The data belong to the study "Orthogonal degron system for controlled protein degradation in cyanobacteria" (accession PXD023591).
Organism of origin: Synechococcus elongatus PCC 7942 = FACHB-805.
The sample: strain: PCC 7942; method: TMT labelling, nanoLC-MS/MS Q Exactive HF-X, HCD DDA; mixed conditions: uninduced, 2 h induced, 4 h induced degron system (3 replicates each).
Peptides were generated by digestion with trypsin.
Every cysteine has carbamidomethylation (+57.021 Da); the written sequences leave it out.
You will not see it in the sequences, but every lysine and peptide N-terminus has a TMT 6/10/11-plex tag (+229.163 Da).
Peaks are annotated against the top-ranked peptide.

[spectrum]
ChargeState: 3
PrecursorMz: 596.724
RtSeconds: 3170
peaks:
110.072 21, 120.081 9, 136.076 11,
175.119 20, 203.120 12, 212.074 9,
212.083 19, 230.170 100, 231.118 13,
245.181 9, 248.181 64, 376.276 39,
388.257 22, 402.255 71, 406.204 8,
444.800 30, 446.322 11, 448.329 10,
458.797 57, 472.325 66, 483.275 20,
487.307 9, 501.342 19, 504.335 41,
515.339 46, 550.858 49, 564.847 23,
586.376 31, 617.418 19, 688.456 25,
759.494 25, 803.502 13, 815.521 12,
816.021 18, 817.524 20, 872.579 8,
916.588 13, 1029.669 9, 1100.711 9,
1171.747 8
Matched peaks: 376.28 -> y1, 504.34 -> y2, 617.42 -> y3, 688.46 -> y4, 759.49 -> y5, 872.58 -> y6, 803.50 -> b3, 402.26 -> b3^2, 916.59 -> b4, 458.80 -> b4^2, 1029.67 -> b5, 515.34 -> b5^2, 1100.71 -> b6, 550.86 -> b6^2, 1171.75 -> b7, 586.38 -> b7^2, 487.31 -> y2-NH3, 230.17 -> intact tag
Possible sequences:
  KSELIAAIQK (99%)
Modifications: only the fixed ones; Chemical formula: C73[13C]12H149N16[15N]3O21; Explained intensity: 56%; Cleavages seen: 7 of 9; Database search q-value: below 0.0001; Order taken from the database: K1-E3